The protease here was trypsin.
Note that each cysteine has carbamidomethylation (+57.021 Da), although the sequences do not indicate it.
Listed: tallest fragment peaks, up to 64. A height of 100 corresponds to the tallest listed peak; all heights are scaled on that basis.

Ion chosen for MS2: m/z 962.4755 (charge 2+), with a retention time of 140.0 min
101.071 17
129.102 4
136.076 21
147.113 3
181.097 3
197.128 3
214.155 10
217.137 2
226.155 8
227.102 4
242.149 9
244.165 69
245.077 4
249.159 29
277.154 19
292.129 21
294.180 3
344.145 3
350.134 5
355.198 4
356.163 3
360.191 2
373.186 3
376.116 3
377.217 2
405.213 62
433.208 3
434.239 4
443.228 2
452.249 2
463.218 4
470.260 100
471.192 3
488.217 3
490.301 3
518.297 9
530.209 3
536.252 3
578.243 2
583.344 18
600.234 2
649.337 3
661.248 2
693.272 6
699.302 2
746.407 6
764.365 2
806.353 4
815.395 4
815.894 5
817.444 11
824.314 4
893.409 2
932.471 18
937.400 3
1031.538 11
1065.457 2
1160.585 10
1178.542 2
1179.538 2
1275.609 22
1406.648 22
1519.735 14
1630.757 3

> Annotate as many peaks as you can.
mz,ion
147.113,y1 +K
244.165,y2 +P
470.260,y4 +PE
583.344,y5 +I
746.407,y6 +Y
817.444,y7 +A
932.471,y8 +D
1031.538,y9 +V
1160.585,y10 +E
1275.609,y11 +D
1406.648,y12 +M
1519.735,y13 +L
277.154,b2 +IY
405.213,b3 +Q
518.297,b4 +L
649.337,b5 +M
764.365,b6 +D
893.409,b7 +E
1178.542,b10 +VDA
129.102,y1-H2O
226.155,y2-H2O
355.198,y3-H2O
452.249,y4-H2O
1630.757,y14-NH3
815.395,y14-H2O²⁺
815.894,y14-NH3²⁺
249.159,a2
377.217,a3
490.301,a4
214.155,internal QL-CO
227.102,internal PE
242.149,internal QL
245.077,internal DE
292.129,internal YQ
344.145,internal DEV
350.134,internal DAY
376.116,internal MDE
463.218,internal DAYI
488.217,internal QLMD
536.252,internal YQLM
101.071,immonium Q
136.076,immonium Y
1179.538,b10 13C

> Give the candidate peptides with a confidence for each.
IYQLMDEVDAYIPEPK
Match probability: 0.99
Other possibilities: none

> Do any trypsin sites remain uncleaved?
It has none.

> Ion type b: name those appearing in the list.
b2, b3, b4, b5, b6, b7 and b10.

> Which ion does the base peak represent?
It is y4 at m/z 470.260: the last 4 residues (PEPK), charge 1+.